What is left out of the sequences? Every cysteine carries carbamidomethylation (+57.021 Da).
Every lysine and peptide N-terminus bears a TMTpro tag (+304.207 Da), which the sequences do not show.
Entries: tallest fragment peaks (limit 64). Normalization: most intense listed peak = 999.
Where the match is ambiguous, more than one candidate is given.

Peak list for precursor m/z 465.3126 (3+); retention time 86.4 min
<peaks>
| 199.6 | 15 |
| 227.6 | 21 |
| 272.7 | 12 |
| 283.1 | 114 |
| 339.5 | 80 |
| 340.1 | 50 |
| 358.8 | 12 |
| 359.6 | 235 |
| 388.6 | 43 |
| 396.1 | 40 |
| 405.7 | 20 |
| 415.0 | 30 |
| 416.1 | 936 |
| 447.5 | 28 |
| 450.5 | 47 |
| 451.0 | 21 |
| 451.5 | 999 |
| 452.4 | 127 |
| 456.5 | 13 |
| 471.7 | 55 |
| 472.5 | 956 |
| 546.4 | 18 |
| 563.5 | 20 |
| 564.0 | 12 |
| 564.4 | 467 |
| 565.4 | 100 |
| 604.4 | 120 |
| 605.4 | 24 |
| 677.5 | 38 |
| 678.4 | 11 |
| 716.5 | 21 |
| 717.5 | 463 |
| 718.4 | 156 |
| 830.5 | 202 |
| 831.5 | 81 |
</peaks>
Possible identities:
1) EAVLLLK (likely, 75%)
2) IGIEIIK (long shot, 10%)
Measured neutral mass: 1392.916 Da
Peaks accounted for under the best match: 451.5 = y1 | 564.4 = y2 | 283.1 = y2^2+ | 677.5 = y3 | 339.5 = y3^2+ | 604.4 = b3 | 717.5 = b4 | 359.6 = b4^2+ | 830.5 = b5 | 416.1 = b5^2+ | 472.5 = b6^2+ | 452.4 = y1 13C | 565.4 = y2 13C | 605.4 = b3 13C | 678.4 = y3 13C | 718.4 = b4 13C | 831.5 = b5 13C

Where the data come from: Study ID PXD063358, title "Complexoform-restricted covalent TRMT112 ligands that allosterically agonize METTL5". This sample is of Homo sapiens origin. The sample: strain: Ramos; material: cells; extract: streptavidin enrichment of probe-labelled proteins (protein-directed ABPP); method: TMT multiplex, MS3, Orbitrap; multiplexed conditions: DMSO or competitors FWG-1A, FWG-1B, FWG-2A, FWG-2B (50 µM, 3 h) followed by alkyne probes FWG-3A, FWG-3B, FWG-4A, FWG-4B (10 µM, 1 h); fraction: 09. Protein digestion was performed with trypsin. The technique used to fragment the peptides was CID. Fragment m/z values are accurate only to about 0.5.